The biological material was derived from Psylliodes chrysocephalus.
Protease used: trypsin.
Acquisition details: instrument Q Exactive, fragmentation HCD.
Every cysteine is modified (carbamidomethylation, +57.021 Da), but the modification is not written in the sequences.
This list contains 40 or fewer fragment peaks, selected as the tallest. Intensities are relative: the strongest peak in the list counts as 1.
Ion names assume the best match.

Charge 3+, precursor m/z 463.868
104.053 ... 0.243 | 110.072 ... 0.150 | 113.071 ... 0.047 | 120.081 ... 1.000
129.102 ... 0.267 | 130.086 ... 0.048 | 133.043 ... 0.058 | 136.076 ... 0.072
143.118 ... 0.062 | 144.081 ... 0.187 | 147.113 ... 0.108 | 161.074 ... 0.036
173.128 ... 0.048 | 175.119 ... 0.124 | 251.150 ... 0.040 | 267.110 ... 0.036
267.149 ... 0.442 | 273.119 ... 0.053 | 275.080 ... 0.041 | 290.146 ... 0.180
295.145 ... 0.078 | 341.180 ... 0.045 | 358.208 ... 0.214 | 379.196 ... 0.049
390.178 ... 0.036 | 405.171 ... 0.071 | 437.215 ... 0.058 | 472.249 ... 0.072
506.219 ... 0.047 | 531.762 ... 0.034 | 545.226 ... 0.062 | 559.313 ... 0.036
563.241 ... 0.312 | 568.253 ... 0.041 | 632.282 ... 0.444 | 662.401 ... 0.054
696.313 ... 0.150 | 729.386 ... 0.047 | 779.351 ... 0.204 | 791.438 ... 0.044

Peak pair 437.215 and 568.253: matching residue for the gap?
Observed 131.038, residue mass 131.040, matched to methionine (M).

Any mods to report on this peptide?
The answer is no.

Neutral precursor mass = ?
1388.582 Da, i.e. (m/z − 1.00728) × 3.

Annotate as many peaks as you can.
{"y1": 175.119, "y2": 290.146, "y3": 405.171, "y4": 506.219, "y5": 563.241, "b2": 251.150, "b4": 437.215, "b5": 568.253, "b7": 696.313, "y2-NH3": 273.119, "y5-H2O": 545.226, "imm M": 104.053, "imm H": 110.072}

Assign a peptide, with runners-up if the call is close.
  LHDAMAGMGTDDR (prob. 0.99)
Likely interfering peptide: FFCNPNK [z=2] - y1 147.113, b2 295.145, y3 358.208, y4 472.249, y5 632.282, y6 779.351